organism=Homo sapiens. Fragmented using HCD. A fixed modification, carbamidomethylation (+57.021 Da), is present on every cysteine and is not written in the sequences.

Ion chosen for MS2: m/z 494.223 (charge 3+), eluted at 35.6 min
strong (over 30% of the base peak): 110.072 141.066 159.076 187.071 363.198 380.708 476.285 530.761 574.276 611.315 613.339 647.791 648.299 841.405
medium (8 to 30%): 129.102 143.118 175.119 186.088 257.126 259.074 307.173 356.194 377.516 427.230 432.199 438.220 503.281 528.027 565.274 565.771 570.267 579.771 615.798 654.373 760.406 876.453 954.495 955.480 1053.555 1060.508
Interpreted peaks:
ion	m/z
y10++	574.276
y4	476.285
a2	159.076
b2	187.071
y9++	530.761
y3	363.198
y11++ isotope	648.299
immonium H	110.072
y6++	380.708
y11++	647.791
y5	613.339
y7++	438.220
y10-NH3++	565.771
y11-CH4SO++	615.798
y10-H2O++	565.274
y11+++	432.199
y6	760.406
int GQ	186.088
y1	175.119
y5++	307.173
y9	1060.508
What it could be: {"GEM(ox)SGQDFHLSTR": "99%"}
PTMs: oxidation on M3
Elemental formula: C60H93N19O23S
Organism: Homo sapiens
Measured neutral mass: 1479.647 Da